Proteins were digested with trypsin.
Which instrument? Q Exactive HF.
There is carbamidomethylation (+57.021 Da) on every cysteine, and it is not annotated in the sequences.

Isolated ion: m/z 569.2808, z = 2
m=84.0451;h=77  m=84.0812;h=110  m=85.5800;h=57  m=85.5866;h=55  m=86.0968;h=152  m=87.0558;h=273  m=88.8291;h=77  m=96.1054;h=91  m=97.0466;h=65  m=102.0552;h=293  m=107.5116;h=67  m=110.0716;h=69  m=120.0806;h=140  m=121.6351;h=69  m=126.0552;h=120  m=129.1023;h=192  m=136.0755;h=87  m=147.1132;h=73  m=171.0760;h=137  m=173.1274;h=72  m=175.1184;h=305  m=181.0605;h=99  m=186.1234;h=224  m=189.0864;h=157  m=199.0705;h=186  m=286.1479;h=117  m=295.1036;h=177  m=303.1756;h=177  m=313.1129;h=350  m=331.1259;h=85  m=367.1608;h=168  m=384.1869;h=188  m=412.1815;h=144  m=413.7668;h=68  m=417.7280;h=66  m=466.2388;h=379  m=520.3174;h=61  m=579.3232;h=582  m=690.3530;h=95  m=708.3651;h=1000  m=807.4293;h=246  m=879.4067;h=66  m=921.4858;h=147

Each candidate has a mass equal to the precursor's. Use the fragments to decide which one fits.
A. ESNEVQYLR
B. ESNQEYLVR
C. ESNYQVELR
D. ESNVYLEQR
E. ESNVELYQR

E

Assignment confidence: 99%
Peak assignments:
708.37 y(5)
579.32 y(4)
466.24 y(3)
313.11 b(3)-H2O
175.12 y(1)
102.06 a(1)
87.06 imm(N)
807.43 y(6)
199.07 b(2)-H2O
303.18 y(2)
189.09 a(2)
86.10 imm(L/I)
921.49 y(7)
412.18 b(4)-H2O
286.15 y(2)-NH3
690.35 y(5)-H2O
136.08 imm(Y)
331.13 b(3)
84.05 imm(E-H2O)